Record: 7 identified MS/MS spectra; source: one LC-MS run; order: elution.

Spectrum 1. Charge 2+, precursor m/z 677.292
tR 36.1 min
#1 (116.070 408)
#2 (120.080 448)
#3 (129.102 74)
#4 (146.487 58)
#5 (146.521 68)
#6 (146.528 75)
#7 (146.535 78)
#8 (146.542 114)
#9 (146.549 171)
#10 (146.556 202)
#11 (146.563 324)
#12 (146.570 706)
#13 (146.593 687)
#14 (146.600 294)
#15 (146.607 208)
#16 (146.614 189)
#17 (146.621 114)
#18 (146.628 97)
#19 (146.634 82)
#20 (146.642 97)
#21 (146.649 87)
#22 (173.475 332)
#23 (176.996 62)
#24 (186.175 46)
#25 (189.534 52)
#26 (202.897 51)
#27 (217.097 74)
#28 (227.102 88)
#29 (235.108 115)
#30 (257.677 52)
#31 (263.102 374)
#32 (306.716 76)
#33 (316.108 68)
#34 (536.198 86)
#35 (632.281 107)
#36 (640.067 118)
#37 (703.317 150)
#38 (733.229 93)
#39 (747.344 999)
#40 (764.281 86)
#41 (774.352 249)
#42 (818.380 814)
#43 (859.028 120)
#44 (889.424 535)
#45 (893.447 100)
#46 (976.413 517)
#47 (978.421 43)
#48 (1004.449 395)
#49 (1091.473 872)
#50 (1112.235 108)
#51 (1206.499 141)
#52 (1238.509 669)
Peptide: FDSDAASQRMEP, confident, 99%
PTMs: none; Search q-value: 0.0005; Organism: Homo sapiens; Measured neutral mass: 1352.569 Da; Order not fixed by the main ion series: S7-R9, M10-E11
Annotated peaks:
#1 (116.070 408) (y1)
#2 (120.080 448) (immonium F)
#3 (129.102 74) (unassigned)
#4 (146.487 58) (unassigned)
#5 (146.521 68) (unassigned)
#6 (146.528 75) (unassigned)
#7 (146.535 78) (unassigned)
#8 (146.542 114) (unassigned)
#9 (146.549 171) (unassigned)
#10 (146.556 202) (unassigned)
#11 (146.563 324) (unassigned)
#12 (146.570 706) (unassigned)
#13 (146.593 687) (unassigned)
#14 (146.600 294) (unassigned)
#15 (146.607 208) (unassigned)
#16 (146.614 189) (unassigned)
#17 (146.621 114) (unassigned)
#18 (146.628 97) (unassigned)
#19 (146.634 82) (unassigned)
#20 (146.642 97) (unassigned)
#21 (146.649 87) (unassigned)
#22 (173.475 332) (unassigned)
#23 (176.996 62) (unassigned)
#24 (186.175 46) (unassigned)
#25 (189.534 52) (unassigned)
#26 (202.897 51) (unassigned)
#27 (217.097 74) (unassigned)
#28 (227.102 88) (y2-H2O)
#29 (235.108 115) (a2)
#30 (257.677 52) (unassigned)
#31 (263.102 374) (b2)
#32 (306.716 76) (unassigned)
#33 (316.108 68) (unassigned)
#34 (536.198 86) (b5)
#35 (632.281 107) (unassigned)
#36 (640.067 118) (unassigned)
#37 (703.317 150) (unassigned)
#38 (733.229 93) (unassigned)
#39 (747.344 999) (y6)
#40 (764.281 86) (unassigned)
#41 (774.352 249) (unassigned)
#42 (818.380 814) (y7)
#43 (859.028 120) (unassigned)
#44 (889.424 535) (y8)
#45 (893.447 100) (unassigned)
#46 (976.413 517) (unassigned)
#47 (978.421 43) (b9)
#48 (1004.449 395) (y9)
#49 (1091.473 872) (y10)
#50 (1112.235 108) (unassigned)
#51 (1206.499 141) (y11)
#52 (1238.509 669) (b11)

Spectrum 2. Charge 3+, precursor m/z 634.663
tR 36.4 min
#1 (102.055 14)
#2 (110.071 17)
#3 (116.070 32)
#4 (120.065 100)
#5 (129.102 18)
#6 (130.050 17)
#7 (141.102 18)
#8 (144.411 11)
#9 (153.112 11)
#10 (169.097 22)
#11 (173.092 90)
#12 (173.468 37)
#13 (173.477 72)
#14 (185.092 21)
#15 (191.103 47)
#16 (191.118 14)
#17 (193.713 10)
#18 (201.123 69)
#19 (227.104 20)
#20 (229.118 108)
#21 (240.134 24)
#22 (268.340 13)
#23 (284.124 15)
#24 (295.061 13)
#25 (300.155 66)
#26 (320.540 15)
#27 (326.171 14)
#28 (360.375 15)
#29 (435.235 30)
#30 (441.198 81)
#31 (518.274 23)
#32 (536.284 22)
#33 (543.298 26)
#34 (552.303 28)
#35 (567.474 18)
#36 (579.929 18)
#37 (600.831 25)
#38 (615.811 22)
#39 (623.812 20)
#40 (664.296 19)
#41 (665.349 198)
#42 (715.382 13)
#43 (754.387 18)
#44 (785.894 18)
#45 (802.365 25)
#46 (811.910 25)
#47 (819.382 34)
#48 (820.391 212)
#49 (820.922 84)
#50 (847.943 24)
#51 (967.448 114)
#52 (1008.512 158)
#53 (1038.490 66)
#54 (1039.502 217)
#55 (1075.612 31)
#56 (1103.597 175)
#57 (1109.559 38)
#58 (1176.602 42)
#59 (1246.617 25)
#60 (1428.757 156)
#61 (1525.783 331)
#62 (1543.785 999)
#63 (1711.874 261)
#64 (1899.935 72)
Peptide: SPIHTPQRSVPEVDPAAT, confident, 99%
PTMs: none; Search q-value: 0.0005; Organism: Homo sapiens; Measured neutral mass: 1900.967 Da; Order not fixed by the main ion series: S1-P2, I3-H4, P6-V10
Annotated peaks:
#1 (102.055 14) (y1-H2O)
#2 (110.071 17) (immonium H)
#3 (116.070 32) (unassigned)
#4 (120.065 100) (y1)
#5 (129.102 18) (unassigned)
#6 (130.050 17) (unassigned)
#7 (141.102 18) (PA-CO internal)
#8 (144.411 11) (unassigned)
#9 (153.112 11) (unassigned)
#10 (169.097 22) (PA internal)
#11 (173.092 90) (y2-H2O)
#12 (173.468 37) (unassigned)
#13 (173.477 72) (unassigned)
#14 (185.092 21) (b2)
#15 (191.103 47) (y2)
#16 (191.118 14) (unassigned)
#17 (193.713 10) (unassigned)
#18 (201.123 69) (EV-CO internal)
#19 (227.104 20) (PE internal)
#20 (229.118 108) (EV internal)
#21 (240.134 24) (PAA internal)
#22 (268.340 13) (unassigned)
#23 (284.124 15) (DPA internal)
#24 (295.061 13) (unassigned)
#25 (300.155 66) (unassigned)
#26 (320.540 15) (unassigned)
#27 (326.171 14) (VPE internal)
#28 (360.375 15) (unassigned)
#29 (435.235 30) (b4)
#30 (441.198 81) (PEVD internal)
#31 (518.274 23) (b5-H2O)
#32 (536.284 22) (b5)
#33 (543.298 26) (b10-H2O(2+))
#34 (552.303 28) (b10(2+))
#35 (567.474 18) (unassigned)
#36 (579.929 18) (unassigned)
#37 (600.831 25) (b11(2+))
#38 (615.811 22) (unassigned)
#39 (623.812 20) (unassigned)
#40 (664.296 19) (unassigned)
#41 (665.349 198) (b12(2+))
#42 (715.382 13) (unassigned)
#43 (754.387 18) (unassigned)
#44 (785.894 18) (unassigned)
#45 (802.365 25) (unassigned)
#46 (811.910 25) (b15-H2O(2+))
#47 (819.382 34) (unassigned)
#48 (820.391 212) (unassigned)
#49 (820.922 84) (b15(2+))
#50 (847.943 24) (unassigned)
#51 (967.448 114) (unassigned)
#52 (1008.512 158) (unassigned)
#53 (1038.490 66) (unassigned)
#54 (1039.502 217) (unassigned)
#55 (1075.612 31) (unassigned)
#56 (1103.597 175) (b10)
#57 (1109.559 38) (unassigned)
#58 (1176.602 42) (unassigned)
#59 (1246.617 25) (unassigned)
#60 (1428.757 156) (b13)
#61 (1525.783 331) (b14-H2O)
#62 (1543.785 999) (b14)
#63 (1711.874 261) (b16)
#64 (1899.935 72) (unassigned)

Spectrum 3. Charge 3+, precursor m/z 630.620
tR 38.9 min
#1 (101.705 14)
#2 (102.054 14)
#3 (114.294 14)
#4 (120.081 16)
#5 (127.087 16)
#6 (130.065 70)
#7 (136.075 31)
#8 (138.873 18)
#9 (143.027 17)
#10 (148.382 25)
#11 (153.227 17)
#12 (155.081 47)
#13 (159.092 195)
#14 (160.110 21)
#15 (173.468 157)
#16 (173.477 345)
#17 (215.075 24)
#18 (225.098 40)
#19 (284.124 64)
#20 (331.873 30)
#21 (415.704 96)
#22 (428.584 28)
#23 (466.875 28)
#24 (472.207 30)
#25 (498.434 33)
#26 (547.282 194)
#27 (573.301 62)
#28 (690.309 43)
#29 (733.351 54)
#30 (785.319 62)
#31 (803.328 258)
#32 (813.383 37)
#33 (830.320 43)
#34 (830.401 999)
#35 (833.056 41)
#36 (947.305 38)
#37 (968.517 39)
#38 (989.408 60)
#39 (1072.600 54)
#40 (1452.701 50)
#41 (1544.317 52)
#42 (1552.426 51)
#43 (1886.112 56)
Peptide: SHVDYSNWAPGEPTSRS, probable, 90%
PTMs: none; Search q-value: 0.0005; Organism: Homo sapiens; Measured neutral mass: 1888.838 Da; Order not fixed by the main ion series: S1-H2, V3-N7, G11-E12, P13-S17
Annotated peaks:
#1 (101.705 14) (unassigned)
#2 (102.054 14) (immonium E)
#3 (114.294 14) (unassigned)
#4 (120.081 16) (unassigned)
#5 (127.087 16) (PG-CO internal)
#6 (130.065 70) (unassigned)
#7 (136.075 31) (immonium Y)
#8 (138.873 18) (unassigned)
#9 (143.027 17) (unassigned)
#10 (148.382 25) (unassigned)
#11 (153.227 17) (unassigned)
#12 (155.081 47) (PG internal)
#13 (159.092 195) (immonium W)
#14 (160.110 21) (unassigned)
#15 (173.468 157) (unassigned)
#16 (173.477 345) (unassigned)
#17 (215.075 24) (unassigned)
#18 (225.098 40) (b2)
#19 (284.124 64) (PGE internal)
#20 (331.873 30) (unassigned)
#21 (415.704 96) (y8(2+))
#22 (428.584 28) (unassigned)
#23 (466.875 28) (unassigned)
#24 (472.207 30) (unassigned)
#25 (498.434 33) (unassigned)
#26 (547.282 194) (y5)
#27 (573.301 62) (unassigned)
#28 (690.309 43) (unassigned)
#29 (733.351 54) (y7)
#30 (785.319 62) (b7-H2O)
#31 (803.328 258) (b7)
#32 (813.383 37) (y8-NH3)
#33 (830.320 43) (unassigned)
#34 (830.401 999) (y8)
#35 (833.056 41) (unassigned)
#36 (947.305 38) (unassigned)
#37 (968.517 39) (unassigned)
#38 (989.408 60) (b8)
#39 (1072.600 54) (unassigned)
#40 (1452.701 50) (unassigned)
#41 (1544.317 52) (unassigned)
#42 (1552.426 51) (unassigned)
#43 (1886.112 56) (unassigned)

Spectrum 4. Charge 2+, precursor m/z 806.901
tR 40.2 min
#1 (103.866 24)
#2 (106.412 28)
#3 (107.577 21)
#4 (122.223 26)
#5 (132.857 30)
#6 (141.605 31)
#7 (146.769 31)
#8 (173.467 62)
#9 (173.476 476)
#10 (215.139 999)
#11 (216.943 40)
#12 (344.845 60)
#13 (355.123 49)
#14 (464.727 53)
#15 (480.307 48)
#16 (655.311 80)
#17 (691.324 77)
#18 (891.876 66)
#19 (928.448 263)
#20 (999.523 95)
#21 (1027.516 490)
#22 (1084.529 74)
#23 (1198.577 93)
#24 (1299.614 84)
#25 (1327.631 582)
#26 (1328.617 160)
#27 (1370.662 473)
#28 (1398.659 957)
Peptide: EQREGSLQVGNEAPV, probable, 90%
PTMs: none; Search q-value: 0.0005; Organism: Homo sapiens; Measured neutral mass: 1611.787 Da; Order not fixed by the main ion series: E1-Q8, P14-V15
Annotated peaks:
#1 (103.866 24) (unassigned)
#2 (106.412 28) (unassigned)
#3 (107.577 21) (unassigned)
#4 (122.223 26) (unassigned)
#5 (132.857 30) (unassigned)
#6 (141.605 31) (unassigned)
#7 (146.769 31) (unassigned)
#8 (173.467 62) (unassigned)
#9 (173.476 476) (unassigned)
#10 (215.139 999) (y2)
#11 (216.943 40) (unassigned)
#12 (344.845 60) (unassigned)
#13 (355.123 49) (unassigned)
#14 (464.727 53) (b8(2+))
#15 (480.307 48) (unassigned)
#16 (655.311 80) (b12-H2O(2+))
#17 (691.324 77) (b13-NH3(2+))
#18 (891.876 66) (unassigned)
#19 (928.448 263) (b8)
#20 (999.523 95) (a9)
#21 (1027.516 490) (b9)
#22 (1084.529 74) (b10)
#23 (1198.577 93) (b11)
#24 (1299.614 84) (unassigned)
#25 (1327.631 582) (b12)
#26 (1328.617 160) (unassigned)
#27 (1370.662 473) (a13)
#28 (1398.659 957) (b13)

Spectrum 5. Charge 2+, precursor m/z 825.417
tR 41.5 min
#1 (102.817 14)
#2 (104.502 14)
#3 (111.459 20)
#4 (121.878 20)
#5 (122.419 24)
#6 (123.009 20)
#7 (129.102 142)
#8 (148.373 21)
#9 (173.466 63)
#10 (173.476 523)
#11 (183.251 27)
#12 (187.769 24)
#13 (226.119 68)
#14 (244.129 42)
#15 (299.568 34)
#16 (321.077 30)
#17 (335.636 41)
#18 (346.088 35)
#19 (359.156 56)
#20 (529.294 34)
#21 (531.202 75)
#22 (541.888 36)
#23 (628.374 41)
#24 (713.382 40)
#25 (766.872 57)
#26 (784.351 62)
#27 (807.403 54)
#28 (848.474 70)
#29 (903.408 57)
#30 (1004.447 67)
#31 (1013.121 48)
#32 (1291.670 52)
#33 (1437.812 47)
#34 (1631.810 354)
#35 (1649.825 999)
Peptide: DKDGDGTITTKELGTV, probable, 90%
PTMs: none; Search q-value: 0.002; Organism: Homo sapiens; Measured neutral mass: 1648.819 Da; Order not fixed by the main ion series: D1-K2, G4-D5, G6-I8, K11-T15
Annotated peaks:
#1 (102.817 14) (unassigned)
#2 (104.502 14) (unassigned)
#3 (111.459 20) (unassigned)
#4 (121.878 20) (unassigned)
#5 (122.419 24) (unassigned)
#6 (123.009 20) (unassigned)
#7 (129.102 142) (unassigned)
#8 (148.373 21) (unassigned)
#9 (173.466 63) (unassigned)
#10 (173.476 523) (unassigned)
#11 (183.251 27) (unassigned)
#12 (187.769 24) (unassigned)
#13 (226.119 68) (b2-H2O)
#14 (244.129 42) (b2)
#15 (299.568 34) (unassigned)
#16 (321.077 30) (unassigned)
#17 (335.636 41) (unassigned)
#18 (346.088 35) (unassigned)
#19 (359.156 56) (b3)
#20 (529.294 34) (unassigned)
#21 (531.202 75) (b5)
#22 (541.888 36) (unassigned)
#23 (628.374 41) (y6-H2O)
#24 (713.382 40) (unassigned)
#25 (766.872 57) (b15(2+))
#26 (784.351 62) (b8-H2O)
#27 (807.403 54) (unassigned)
#28 (848.474 70) (y8)
#29 (903.408 57) (b9)
#30 (1004.447 67) (b10)
#31 (1013.121 48) (unassigned)
#32 (1291.670 52) (y13)
#33 (1437.812 47) (unassigned)
#34 (1631.810 354) (unassigned)
#35 (1649.825 999) (precursor)

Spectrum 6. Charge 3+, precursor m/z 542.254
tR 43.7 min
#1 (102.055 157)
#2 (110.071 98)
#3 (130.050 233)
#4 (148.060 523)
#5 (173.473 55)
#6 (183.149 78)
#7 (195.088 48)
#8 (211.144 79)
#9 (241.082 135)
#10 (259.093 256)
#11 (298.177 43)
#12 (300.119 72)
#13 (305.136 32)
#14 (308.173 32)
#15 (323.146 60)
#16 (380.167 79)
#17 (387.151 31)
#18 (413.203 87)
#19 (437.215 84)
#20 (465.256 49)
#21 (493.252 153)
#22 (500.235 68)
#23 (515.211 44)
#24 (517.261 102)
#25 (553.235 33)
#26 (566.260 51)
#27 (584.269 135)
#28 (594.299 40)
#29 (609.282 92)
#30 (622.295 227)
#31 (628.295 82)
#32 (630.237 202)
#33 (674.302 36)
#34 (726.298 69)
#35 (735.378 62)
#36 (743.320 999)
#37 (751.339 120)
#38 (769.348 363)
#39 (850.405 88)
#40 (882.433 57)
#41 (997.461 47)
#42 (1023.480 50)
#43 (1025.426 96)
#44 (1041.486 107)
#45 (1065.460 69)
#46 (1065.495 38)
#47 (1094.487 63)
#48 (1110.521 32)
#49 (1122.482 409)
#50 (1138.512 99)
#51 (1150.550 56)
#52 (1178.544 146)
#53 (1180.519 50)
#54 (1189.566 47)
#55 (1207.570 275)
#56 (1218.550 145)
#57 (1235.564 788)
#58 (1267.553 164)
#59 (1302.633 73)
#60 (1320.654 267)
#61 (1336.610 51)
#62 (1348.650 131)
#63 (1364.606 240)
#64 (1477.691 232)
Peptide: LPSDSQDLGQHGLEE, confident, 99%
PTMs: none; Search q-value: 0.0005; Organism: Homo sapiens; Measured neutral mass: 1623.740 Da; Order not fixed by the main ion series: L1-P2, G9-Q10
Annotated peaks:
#1 (102.055 157) (immonium E)
#2 (110.071 98) (immonium H)
#3 (130.050 233) (y1-H2O)
#4 (148.060 523) (y1)
#5 (173.473 55) (unassigned)
#6 (183.149 78) (a2)
#7 (195.088 48) (HG internal)
#8 (211.144 79) (b2)
#9 (241.082 135) (unassigned)
#10 (259.093 256) (y2-H2O)
#11 (298.177 43) (b3)
#12 (300.119 72) (PSD internal)
#13 (305.136 32) (unassigned)
#14 (308.173 32) (HGL internal)
#15 (323.146 60) (GQH internal)
#16 (380.167 79) (GQHG internal)
#17 (387.151 31) (PSDS internal)
#18 (413.203 87) (b4)
#19 (437.215 84) (HGLE internal)
#20 (465.256 49) (unassigned)
#21 (493.252 153) (unassigned)
#22 (500.235 68) (b5)
#23 (515.211 44) (PSDSQ internal)
#24 (517.261 102) (unassigned)
#25 (553.235 33) (unassigned)
#26 (566.260 51) (y5-H2O)
#27 (584.269 135) (y5)
#28 (594.299 40) (unassigned)
#29 (609.282 92) (b12-H2O(2+))
#30 (622.295 227) (unassigned)
#31 (628.295 82) (b6)
#32 (630.237 202) (PSDSQD internal)
#33 (674.302 36) (unassigned)
#34 (726.298 69) (b7-NH3)
#35 (735.378 62) (unassigned)
#36 (743.320 999) (b7)
#37 (751.339 120) (y7-H2O)
#38 (769.348 363) (y7)
#39 (850.405 88) (unassigned)
#40 (882.433 57) (y8)
#41 (997.461 47) (y9)
#42 (1023.480 50) (b10-H2O)
#43 (1025.426 96) (unassigned)
#44 (1041.486 107) (b10)
#45 (1065.460 69) (unassigned)
#46 (1065.495 38) (unassigned)
#47 (1094.487 63) (unassigned)
#48 (1110.521 32) (unassigned)
#49 (1122.482 409) (unassigned)
#50 (1138.512 99) (unassigned)
#51 (1150.550 56) (a11)
#52 (1178.544 146) (b11)
#53 (1180.519 50) (unassigned)
#54 (1189.566 47) (unassigned)
#55 (1207.570 275) (a12)
#56 (1218.550 145) (b12-NH3)
#57 (1235.564 788) (b12)
#58 (1267.553 164) (unassigned)
#59 (1302.633 73) (unassigned)
#60 (1320.654 267) (a13)
#61 (1336.610 51) (unassigned)
#62 (1348.650 131) (b13)
#63 (1364.606 240) (unassigned)
#64 (1477.691 232) (b14)

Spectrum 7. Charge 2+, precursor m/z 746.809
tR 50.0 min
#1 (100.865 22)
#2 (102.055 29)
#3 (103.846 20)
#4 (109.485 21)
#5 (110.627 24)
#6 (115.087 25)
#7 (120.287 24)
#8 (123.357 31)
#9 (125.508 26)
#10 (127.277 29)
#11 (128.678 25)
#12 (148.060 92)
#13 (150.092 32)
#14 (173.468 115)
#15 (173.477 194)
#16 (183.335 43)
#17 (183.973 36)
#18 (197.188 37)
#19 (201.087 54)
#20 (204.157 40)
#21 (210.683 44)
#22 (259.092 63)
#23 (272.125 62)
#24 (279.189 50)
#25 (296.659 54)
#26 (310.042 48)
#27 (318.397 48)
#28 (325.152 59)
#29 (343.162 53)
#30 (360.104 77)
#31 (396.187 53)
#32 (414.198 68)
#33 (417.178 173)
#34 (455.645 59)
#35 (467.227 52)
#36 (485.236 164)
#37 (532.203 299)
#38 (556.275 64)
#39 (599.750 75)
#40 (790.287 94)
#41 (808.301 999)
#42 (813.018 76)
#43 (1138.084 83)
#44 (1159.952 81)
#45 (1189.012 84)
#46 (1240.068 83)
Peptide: EAAAAAAEPGFDDEE, confident, 99%
PTMs: none; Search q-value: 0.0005; Organism: Homo sapiens; Measured neutral mass: 1491.603 Da; Order not fixed by the main ion series: E1-A2, P9-E14
Annotated peaks:
#1 (100.865 22) (unassigned)
#2 (102.055 29) (a1)
#3 (103.846 20) (unassigned)
#4 (109.485 21) (unassigned)
#5 (110.627 24) (unassigned)
#6 (115.087 25) (unassigned)
#7 (120.287 24) (unassigned)
#8 (123.357 31) (unassigned)
#9 (125.508 26) (unassigned)
#10 (127.277 29) (unassigned)
#11 (128.678 25) (unassigned)
#12 (148.060 92) (y1)
#13 (150.092 32) (unassigned)
#14 (173.468 115) (unassigned)
#15 (173.477 194) (unassigned)
#16 (183.335 43) (unassigned)
#17 (183.973 36) (unassigned)
#18 (197.188 37) (unassigned)
#19 (201.087 54) (b2)
#20 (204.157 40) (unassigned)
#21 (210.683 44) (unassigned)
#22 (259.092 63) (y2-H2O)
#23 (272.125 62) (b3)
#24 (279.189 50) (unassigned)
#25 (296.659 54) (unassigned)
#26 (310.042 48) (unassigned)
#27 (318.397 48) (unassigned)
#28 (325.152 59) (b4-H2O)
#29 (343.162 53) (b4)
#30 (360.104 77) (DDE internal)
#31 (396.187 53) (b5-H2O)
#32 (414.198 68) (b5)
#33 (417.178 173) (PGFD internal)
#34 (455.645 59) (unassigned)
#35 (467.227 52) (b6-H2O)
#36 (485.236 164) (b6)
#37 (532.203 299) (PGFDD internal)
#38 (556.275 64) (b7)
#39 (599.750 75) (unassigned)
#40 (790.287 94) (y7-H2O)
#41 (808.301 999) (y7)
#42 (813.018 76) (unassigned)
#43 (1138.084 83) (unassigned)
#44 (1159.952 81) (unassigned)
#45 (1189.012 84) (unassigned)
#46 (1240.068 83) (unassigned)

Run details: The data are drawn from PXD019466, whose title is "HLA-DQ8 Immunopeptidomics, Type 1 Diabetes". Taxon: Homo sapiens. The sample: material: B lymphoblastoid cells (EBV-transformed), HLA-DQ8 immunopurified peptides; extract: anti-HLA-DQ immunoaffinity, acid elution. The analysis was done without digesting the sample with a protease. Spectra from Orbitrap Fusion.